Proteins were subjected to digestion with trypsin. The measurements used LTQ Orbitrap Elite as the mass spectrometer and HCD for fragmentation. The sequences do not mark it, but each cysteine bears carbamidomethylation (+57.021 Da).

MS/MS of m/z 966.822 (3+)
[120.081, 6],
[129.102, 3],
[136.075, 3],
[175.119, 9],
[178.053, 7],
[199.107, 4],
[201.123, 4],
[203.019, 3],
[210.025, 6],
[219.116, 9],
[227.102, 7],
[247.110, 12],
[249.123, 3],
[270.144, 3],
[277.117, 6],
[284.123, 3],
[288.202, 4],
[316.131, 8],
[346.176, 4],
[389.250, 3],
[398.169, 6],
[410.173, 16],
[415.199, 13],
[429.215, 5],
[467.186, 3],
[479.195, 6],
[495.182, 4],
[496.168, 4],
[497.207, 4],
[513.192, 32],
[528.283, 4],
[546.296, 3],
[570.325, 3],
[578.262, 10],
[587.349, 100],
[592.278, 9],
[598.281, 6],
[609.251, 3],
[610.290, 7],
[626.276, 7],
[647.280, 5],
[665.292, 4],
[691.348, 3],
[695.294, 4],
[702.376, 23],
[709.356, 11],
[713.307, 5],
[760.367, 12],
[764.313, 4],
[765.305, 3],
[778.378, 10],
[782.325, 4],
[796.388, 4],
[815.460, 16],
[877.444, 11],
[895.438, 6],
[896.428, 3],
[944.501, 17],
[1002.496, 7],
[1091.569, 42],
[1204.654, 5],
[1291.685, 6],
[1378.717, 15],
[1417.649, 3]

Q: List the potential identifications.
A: M[+15.9949]VYSLVSVPEGNDISSIFELDPTTLR (confidence 0.99)

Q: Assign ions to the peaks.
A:
- 175.119: y1
- 288.202: y2
- 389.250: y3
- 587.349: y5
- 702.376: y6
- 815.460: y7
- 944.501: y8
- 1091.569: y9
- 1204.654: y10
- 1291.685: y11
- 1378.717: y12
- 1002.496: y18²⁺
- 247.110: b2
- 410.173: b3
- 497.207: b4
- 610.290: b5
- 709.356: b6
- 796.388: b7
- 570.325: y5-NH3
- 346.176: b3-CH4SO
- 479.195: b4-H2O
- 592.278: b5-H2O
- 691.348: b6-H2O
- 778.378: b7-H2O
- 877.444: b8-H2O
- 219.116: a2
- 199.107: int. PT
- 201.123: int. SL
- 227.102: int. PE
- 249.123: int. FE-CO
- 277.117: int. FE
- 284.123: int. PEG
- 513.192: int. PEGND
- 626.276: int. PEGNDI
- 120.081: immonium F
- 136.075: immonium Y